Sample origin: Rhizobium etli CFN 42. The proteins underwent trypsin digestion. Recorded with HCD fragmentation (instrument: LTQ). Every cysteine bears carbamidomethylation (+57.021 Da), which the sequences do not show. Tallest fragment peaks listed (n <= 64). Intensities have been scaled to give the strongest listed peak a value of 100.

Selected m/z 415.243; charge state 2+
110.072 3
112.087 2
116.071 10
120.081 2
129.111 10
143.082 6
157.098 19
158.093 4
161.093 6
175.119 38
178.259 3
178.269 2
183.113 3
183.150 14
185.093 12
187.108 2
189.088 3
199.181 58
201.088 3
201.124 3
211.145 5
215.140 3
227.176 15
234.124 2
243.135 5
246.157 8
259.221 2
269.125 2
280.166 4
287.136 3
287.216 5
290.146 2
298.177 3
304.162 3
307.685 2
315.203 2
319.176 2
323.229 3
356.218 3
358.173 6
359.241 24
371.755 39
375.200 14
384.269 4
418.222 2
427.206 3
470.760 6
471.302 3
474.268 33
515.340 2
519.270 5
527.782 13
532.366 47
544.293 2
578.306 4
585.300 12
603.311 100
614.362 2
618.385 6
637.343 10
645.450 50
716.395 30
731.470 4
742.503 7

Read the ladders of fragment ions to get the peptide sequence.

Precursor m/z = 415.243, charge = 2+, neutral mass = 828.471 Da.

y series from the C-terminal end, starting value H2O + H+ (19.018):
y1 175.119: +156.101 = R
y2 304.162: +129.043 = E
y3 375.200: +71.038 = A
y4 474.268: +99.068 = V
y5 603.311: +129.043 = E
y6 716.395: +113.084 = L/I
Gap from the last y ion to MH+: 113.08 = L/I

b ions in order from the N-terminus, measured from a proton (1.007):
b2 227.176: +226.169 = tentatively L/I + L/I
b3 356.218: +129.042 = E

The peptide in the match is LLEVAER, at 828.471 Da by calculation. The mass differences alone cannot distinguish L from I.

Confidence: strong, 95%
Fragment annotation:
- y1, 175.12
- y2, 304.16
- y3, 375.20
- y4, 474.27
- y5, 603.31
- y6, 716.40
- b2, 227.18
- b3, 356.22
- y1-17, 158.09
- y2-17, 287.14
- y3-17, 358.17
- y5-18, 585.30
- a2, 199.18
- internal AE, 201.09
- internal LE-28, 215.14
- internal LE, 243.14
- imm. R-17, 112.09